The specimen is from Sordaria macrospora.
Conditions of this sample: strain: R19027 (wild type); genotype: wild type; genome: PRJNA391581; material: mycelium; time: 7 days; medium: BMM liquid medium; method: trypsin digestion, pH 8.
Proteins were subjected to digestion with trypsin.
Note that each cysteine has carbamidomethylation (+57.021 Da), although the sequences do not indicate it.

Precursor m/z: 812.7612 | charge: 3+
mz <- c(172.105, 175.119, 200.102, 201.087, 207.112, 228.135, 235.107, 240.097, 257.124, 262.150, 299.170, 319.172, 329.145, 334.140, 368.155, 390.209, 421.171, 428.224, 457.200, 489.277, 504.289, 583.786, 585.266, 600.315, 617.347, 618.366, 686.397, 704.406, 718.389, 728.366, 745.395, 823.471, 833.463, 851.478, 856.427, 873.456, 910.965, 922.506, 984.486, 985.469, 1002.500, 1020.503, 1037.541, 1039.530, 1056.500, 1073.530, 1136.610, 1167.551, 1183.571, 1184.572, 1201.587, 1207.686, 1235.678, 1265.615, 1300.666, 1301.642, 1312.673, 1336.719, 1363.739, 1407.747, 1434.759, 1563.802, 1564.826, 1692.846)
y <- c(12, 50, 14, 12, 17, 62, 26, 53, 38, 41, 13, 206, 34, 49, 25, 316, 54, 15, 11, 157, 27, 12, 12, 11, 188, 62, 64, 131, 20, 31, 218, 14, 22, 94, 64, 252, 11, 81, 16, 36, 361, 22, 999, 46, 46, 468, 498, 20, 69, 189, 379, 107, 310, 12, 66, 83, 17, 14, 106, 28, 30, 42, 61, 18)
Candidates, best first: {"RLSFISFADVVQAEQQQVAGSR": "99%"}
Modified residues: none
Calculated monoisotopic mass: 2435.2557 Da
Precursor error: +2.5 ppm
Matched intensity: 92%
Bond coverage: 17 of 21
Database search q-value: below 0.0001
Protein match: Uncharacterized protein (SMACR_04373, A0A8S8ZHL8)
Location: 235-256
Order not fixed by the main ion series: R1-F4, I5-S6
Assignments: b9 = 1037.541; b10 = 1136.610; y10 = 1073.530; y11 = 1201.587; y9 = 1002.500; y4 = 390.209; b11 = 1235.678; y8 = 873.456; y7 = 745.395; y3 = 319.172; y11-NH3 = 1184.572; y6 = 617.347; y5 = 489.277; b6 = 704.406; a11 = 1207.686; b12 = 1363.739; b7 = 851.478; b8 = 922.506; y11-H2O = 1183.571; y12 = 1300.666; b6-H2O = 686.397; y8-NH3 = 856.427; int VQ = 228.135; int SFAD = 421.171; y1 = 175.119; int FAD = 334.140; y10-NH3 = 1056.500; b14 = 1563.802; y2 = 262.150; int QQ = 257.124; y9-NH3 = 985.469; int QAE = 329.145; y7-NH3 = 728.366; b13 = 1434.759; b4 = 504.289; int SF = 235.107; b7-H2O = 833.463; b9-NH3 = 1020.503; int SF-CO = 207.112; y9-H2O = 984.486; y8-H2O++ = 428.224; int QA = 200.102; int VQA = 299.170; int AE = 201.087; y6-NH3 = 600.315